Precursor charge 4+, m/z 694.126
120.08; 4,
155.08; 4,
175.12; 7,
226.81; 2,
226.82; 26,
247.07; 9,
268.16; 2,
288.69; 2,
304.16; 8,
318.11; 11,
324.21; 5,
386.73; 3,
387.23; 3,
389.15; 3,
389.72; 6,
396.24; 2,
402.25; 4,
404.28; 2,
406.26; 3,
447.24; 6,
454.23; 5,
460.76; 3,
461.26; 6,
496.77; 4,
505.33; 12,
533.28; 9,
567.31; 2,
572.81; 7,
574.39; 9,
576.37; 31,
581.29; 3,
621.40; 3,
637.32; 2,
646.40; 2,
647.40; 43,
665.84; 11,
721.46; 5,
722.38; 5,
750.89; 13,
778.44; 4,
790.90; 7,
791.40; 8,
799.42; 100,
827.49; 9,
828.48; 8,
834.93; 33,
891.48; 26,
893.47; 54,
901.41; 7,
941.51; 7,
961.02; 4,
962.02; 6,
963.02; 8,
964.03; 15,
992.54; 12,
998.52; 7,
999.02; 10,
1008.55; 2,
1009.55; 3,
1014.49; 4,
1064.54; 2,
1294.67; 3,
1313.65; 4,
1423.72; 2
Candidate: (tmtpro)-TVAAMDVLAPGIGEIIGGSQREER (confident)
Molecular formula: C112[13C]7H202N32[15N]2O39S; Calculated mass: 2772.4765 Da; Matched intensity: 73%; Backbone bonds with an ion: 16 of 23; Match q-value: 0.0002; Neutral mass: 2772.475 Da; Stretches of unproven order: I15-E22
Peak annotations:
m/z 799.42: y15²⁺
m/z 893.47: b6
m/z 647.40: b4
m/z 834.93: y16²⁺
m/z 576.37: b3
m/z 891.48: y17²⁺
m/z 750.89: y14²⁺
m/z 992.54: b7
m/z 505.33: b2
m/z 318.11: AMD internal
m/z 665.84: y12²⁺
m/z 999.02: y19²⁺ iso1
m/z 533.28: y15³⁺
m/z 247.07: MD internal
m/z 791.40: y15-NH3²⁺ iso1
m/z 304.16: y2
m/z 901.41: y8-NH3
m/z 175.12: y1
m/z 790.90: y15-NH3²⁺
m/z 998.52: y19²⁺
m/z 572.81: y10²⁺
m/z 722.38: y13²⁺
m/z 454.23: PGIGE internal
m/z 1014.49: y9-NH3
m/z 778.44: b5
m/z 1313.65: y12-NH3
m/z 155.08: PG internal
m/z 389.15: AAMD internal
m/z 406.26: b1
m/z 637.32: y11²⁺
m/z 567.31: PGIGEI internal
m/z 268.16: PGI internal

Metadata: The digesting enzyme was trypsin. Which instrument? Orbitrap Fusion Lumos.